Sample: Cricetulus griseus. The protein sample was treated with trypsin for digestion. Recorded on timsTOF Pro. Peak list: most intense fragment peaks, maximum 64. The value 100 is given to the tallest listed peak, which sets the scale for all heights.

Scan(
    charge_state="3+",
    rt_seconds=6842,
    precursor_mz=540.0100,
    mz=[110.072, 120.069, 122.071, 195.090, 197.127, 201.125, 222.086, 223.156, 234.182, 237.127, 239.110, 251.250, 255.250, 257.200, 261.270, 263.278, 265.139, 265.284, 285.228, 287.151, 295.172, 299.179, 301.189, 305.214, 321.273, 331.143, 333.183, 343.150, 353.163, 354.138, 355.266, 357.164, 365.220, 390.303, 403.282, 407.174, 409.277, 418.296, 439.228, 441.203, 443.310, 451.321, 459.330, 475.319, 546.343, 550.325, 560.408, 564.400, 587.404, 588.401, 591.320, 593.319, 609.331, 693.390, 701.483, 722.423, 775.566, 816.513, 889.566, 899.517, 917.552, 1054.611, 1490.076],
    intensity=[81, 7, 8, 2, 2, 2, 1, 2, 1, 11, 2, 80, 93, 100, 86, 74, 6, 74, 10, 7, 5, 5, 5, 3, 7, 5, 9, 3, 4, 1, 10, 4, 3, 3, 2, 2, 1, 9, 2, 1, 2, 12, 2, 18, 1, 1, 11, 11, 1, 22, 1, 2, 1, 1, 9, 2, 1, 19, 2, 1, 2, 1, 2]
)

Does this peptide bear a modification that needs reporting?
Yes, this peptide has a TMTpro tag on the N-terminus and a TMTpro tag on K9.

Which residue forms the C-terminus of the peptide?
Lysine [K].

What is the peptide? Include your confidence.
(tmtpro)-LGLLDTHLK(tmtpro)
Confidence: 99%
Other possibilities: n/a

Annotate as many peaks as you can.
Imm-H at 110.072 | tag ion at 305.214 | internal DTH at 354.138 | a1+ at 390.303 | b1+ at 418.296 | y1+ at 451.321 | b2+ at 475.319 | a3+ at 560.408 | y2+ at 564.400 | b3+ at 588.401 | b4+ at 701.483 | b5+ at 816.513 | a6+ at 889.566 | y5-H2O+ at 899.517 | b6+ at 917.552 | b7+ at 1054.611

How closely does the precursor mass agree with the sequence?
Against the calculated m/z of 540.0110, the error is -1.8 ppm.

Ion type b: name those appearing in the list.
b1, b2, b3, b4, b5, b6 and b7.